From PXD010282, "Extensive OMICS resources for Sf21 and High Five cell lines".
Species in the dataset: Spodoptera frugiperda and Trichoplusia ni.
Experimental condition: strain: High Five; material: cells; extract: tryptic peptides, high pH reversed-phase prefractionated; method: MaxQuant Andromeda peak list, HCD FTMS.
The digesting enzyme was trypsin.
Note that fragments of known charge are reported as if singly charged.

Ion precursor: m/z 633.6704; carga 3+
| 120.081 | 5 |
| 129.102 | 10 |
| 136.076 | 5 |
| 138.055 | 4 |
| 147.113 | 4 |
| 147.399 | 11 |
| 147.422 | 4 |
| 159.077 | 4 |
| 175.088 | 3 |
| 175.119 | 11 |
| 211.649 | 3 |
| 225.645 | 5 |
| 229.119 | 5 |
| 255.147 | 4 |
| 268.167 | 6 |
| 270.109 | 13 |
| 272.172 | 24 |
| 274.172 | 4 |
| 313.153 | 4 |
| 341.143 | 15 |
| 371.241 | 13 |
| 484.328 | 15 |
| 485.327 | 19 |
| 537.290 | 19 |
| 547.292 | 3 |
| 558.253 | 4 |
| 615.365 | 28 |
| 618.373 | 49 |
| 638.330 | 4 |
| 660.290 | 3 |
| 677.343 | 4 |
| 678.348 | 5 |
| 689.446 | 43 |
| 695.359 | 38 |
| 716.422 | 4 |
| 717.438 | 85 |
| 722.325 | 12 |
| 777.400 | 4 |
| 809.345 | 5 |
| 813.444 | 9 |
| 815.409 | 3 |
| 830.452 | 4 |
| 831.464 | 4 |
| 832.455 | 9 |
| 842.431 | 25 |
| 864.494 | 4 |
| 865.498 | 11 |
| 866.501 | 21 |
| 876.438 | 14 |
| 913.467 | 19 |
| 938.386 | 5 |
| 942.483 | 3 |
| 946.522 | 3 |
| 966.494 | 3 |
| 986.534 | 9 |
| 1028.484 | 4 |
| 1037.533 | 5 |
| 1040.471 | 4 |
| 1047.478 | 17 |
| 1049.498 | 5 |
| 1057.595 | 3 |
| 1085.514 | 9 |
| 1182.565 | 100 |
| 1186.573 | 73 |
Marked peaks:
y1 +R: 175.119
y4 +PQH: 537.290
y6 +GT: 695.359
y7 +F: 842.431
y8 +A: 913.467
y9 +D: 1028.484
y10 +G: 1085.514
y11 +P: 1182.565
b4^2: 225.645
b5^2 +P: 274.172
b6 +A: 618.373
b7 +V: 717.438
b10 +PGD: 986.534
y6-H2O: 677.343
b2-NH3^2: 120.081
a7: 689.446
int. GT: 159.077
int. PAV: 268.167
int. PGD: 270.109
int. PGDA: 341.143
Interpretation: RVPPPAVPGDAFGTPQHR [very strong]
Mass error: -0.9 ppm
Intensity explained: 54%
Bond coverage: 11 of 17
Measured neutral mass: 1897.989 Da
Residues the ladder does not order: R1-P4, G13-T14, P15-H17